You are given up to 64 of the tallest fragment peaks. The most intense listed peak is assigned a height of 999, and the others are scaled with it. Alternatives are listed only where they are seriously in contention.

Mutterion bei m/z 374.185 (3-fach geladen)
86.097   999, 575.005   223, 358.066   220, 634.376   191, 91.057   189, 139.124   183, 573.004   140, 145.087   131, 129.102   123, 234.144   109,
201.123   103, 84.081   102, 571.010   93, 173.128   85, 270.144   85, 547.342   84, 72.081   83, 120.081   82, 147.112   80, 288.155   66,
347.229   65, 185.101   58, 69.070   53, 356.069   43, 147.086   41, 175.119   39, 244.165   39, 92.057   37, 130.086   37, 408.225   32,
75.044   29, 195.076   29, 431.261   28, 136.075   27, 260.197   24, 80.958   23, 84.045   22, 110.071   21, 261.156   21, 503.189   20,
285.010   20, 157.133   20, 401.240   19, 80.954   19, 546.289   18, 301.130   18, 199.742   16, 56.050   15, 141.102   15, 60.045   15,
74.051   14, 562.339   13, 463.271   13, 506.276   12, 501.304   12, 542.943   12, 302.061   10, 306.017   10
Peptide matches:
#1 YHSDPIFNK: very strong
Mods: none
Calculated monoisotopic mass: 1119.5349 Da
Matched intensity: 36%
Organism: Schistosoma mansoni
Measured neutral mass: 1119.533 Da
Peak identities: 147.11 is y1 +K; 261.16 is y2 +N; 408.23 is y3 +F; 301.13 is b2 +YH; 503.19 is b4 +SD; 129.10 is y1-18; 130.09 is y1-17; 60.05 is S immonium; 84.08 is K-17 immonium; 86.10 is L/I immonium; 110.07 is H immonium; 120.08 is F immonium; 136.08 is Y immonium

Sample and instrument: The sample was sourced from Schistosoma mansoni. Sample conditions: material: esophageal fragment of adult worm; time: adult, 45 days after mouse infection. enzyme=trypsin. The mass spectrometer was Q Exactive HF.